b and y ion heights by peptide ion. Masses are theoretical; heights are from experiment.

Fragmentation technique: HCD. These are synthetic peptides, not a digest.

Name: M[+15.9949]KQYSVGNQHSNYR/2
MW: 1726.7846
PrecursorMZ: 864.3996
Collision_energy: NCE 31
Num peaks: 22
175.119 17 y1
276.138 51 b2
338.182 12 y2
404.196 40 b3
452.225 14 y3
539.257 51 y4
567.260 12 b4
654.292 9 b5
662.805 12 y11²⁺
676.316 33 y5
726.834 12 y12²⁺
753.360 7 b6
790.882 25 y13²⁺
804.375 18 y6
810.381 15 b7
918.418 17 y7
975.439 100 y8
1074.508 34 y9
1161.540 77 y10
1189.542 7 b10
1324.603 76 y11
1452.661 59 y12

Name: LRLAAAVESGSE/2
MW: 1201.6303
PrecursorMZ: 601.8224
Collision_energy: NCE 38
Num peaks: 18
148.060 90 y1
235.092 74 y2
270.192 9 b2
292.114 10 y3
298.698 5 b6²⁺
348.232 5 b7²⁺
379.146 7 y4
383.277 3 b3
412.753 1 b8²⁺
454.314 9 b4
508.189 2 y5
525.351 19 b5
596.388 100 b6
695.456 74 b7
824.499 64 b8
911.531 15 b9
968.552 24 b10
1055.584 5 b11

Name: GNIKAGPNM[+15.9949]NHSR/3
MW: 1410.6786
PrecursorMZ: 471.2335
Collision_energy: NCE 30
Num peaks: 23
172.072 93 b2
175.119 21 y1
200.109 14 y3²⁺
257.130 5 y4²⁺
262.151 38 y2
285.156 18 b3
330.648 10 y5²⁺
387.669 5 y6²⁺
399.210 31 y3
436.196 50 y7²⁺
464.706 76 y8²⁺
484.288 15 b5
500.225 93 y9²⁺
513.253 40 y4
541.309 28 b6
564.272 100 y10²⁺
620.814 23 y11²⁺
660.288 13 y5
752.405 13 b8
774.331 9 y6
871.384 3 y7
928.405 11 y8
999.443 9 y9

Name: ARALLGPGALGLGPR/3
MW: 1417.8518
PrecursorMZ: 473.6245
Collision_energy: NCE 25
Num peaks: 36
175.119 1 y1
221.642 1 y4²⁺
228.146 1 b2
250.153 1 y5²⁺
263.179 1 b5²⁺
272.172 3 y2
291.690 1 b6²⁺
299.183 1 b3
306.695 6 y6²⁺
329.193 27 y3
340.216 2 b7²⁺
342.214 1 y7²⁺
368.727 17 b8²⁺
404.245 25 b9²⁺
412.267 3 b4
419.251 23 y9²⁺
442.277 17 y4
447.761 5 y10²⁺
460.787 3 b10²⁺
489.298 6 b11²⁺
499.299 100 y5
504.303 1 y11²⁺
525.351 10 b5
545.840 1 b12²⁺
560.846 1 y12²⁺
574.351 1 b13²⁺
582.372 34 b6
612.383 25 y6
683.420 7 y7
736.446 20 b8
740.441 15 y8
807.484 40 b9
837.494 2 y9
894.516 1 y10
920.568 1 b10
977.589 6 b11

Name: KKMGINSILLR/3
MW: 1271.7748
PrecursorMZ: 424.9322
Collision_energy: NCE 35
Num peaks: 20
129.102 17 b2²⁺
175.119 36 y1
201.147 1 y3²⁺
257.197 3 b2
288.203 28 y2
336.697 1 b6²⁺
380.213 1 b7²⁺
388.238 1 b3
401.287 100 y3
445.259 3 b4
514.371 23 y4
558.343 6 b5
572.847 2 y10²⁺
601.403 31 y5
672.386 2 b6
715.446 11 y6
759.418 5 b7
872.502 1 b8
885.552 2 y8
1016.592 1 y9

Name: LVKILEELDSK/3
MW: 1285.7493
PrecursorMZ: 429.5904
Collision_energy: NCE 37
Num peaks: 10
147.113 68 y1
234.145 100 y2
341.255 11 b3
349.172 34 y3
454.339 11 b4
462.256 20 y4
591.298 11 y5
720.341 15 y6
833.425 24 y7
946.509 22 y8

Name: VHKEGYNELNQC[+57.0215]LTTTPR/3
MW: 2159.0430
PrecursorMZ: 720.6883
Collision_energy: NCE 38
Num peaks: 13
175.119 81 y1
237.135 84 b2
272.172 47 y2
373.219 16 y3
474.267 32 y4
479.225 13 b8²⁺
494.272 24 b4
575.315 100 y5
688.399 64 y6
848.429 75 y7
957.442 14 b8
976.488 27 y8
1090.531 44 y9

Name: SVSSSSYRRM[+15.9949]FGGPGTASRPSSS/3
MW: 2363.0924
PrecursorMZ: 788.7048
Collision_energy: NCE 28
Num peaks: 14
187.108 55 b2
193.082 12 y2
274.140 100 b3
377.167 52 y4
473.733 50 y10²⁺
505.754 19 b9²⁺
579.272 20 b10²⁺
691.337 34 y7
709.828 24 b13²⁺
758.354 41 b14²⁺
916.423 16 b18²⁺
946.459 26 y10
994.474 44 b19²⁺
1060.502 24 y12

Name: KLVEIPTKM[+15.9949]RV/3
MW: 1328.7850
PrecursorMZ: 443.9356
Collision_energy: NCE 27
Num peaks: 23
118.086 1 y1
242.186 7 b2
274.187 2 y2
275.163 4 y4²⁺
325.686 2 y5²⁺
340.721 1 b6²⁺
341.255 4 b3
374.213 100 y6²⁺
421.223 16 y3
430.755 57 y7²⁺
455.292 8 b8²⁺
470.297 25 b4
495.276 31 y8²⁺
544.810 96 y9²⁺
549.318 19 y4
583.381 29 b5
601.352 93 y10²⁺
650.365 22 y5
747.418 82 y6
781.482 2 b7
860.502 7 y7
989.545 10 y8
1088.613 1 y9

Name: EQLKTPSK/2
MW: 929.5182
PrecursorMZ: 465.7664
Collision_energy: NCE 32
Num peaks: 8
147.113 44 y1
234.145 26 y2
258.108 37 b2
331.198 100 y3
432.245 60 y4
560.340 51 y5
600.335 9 b5
673.424 68 y6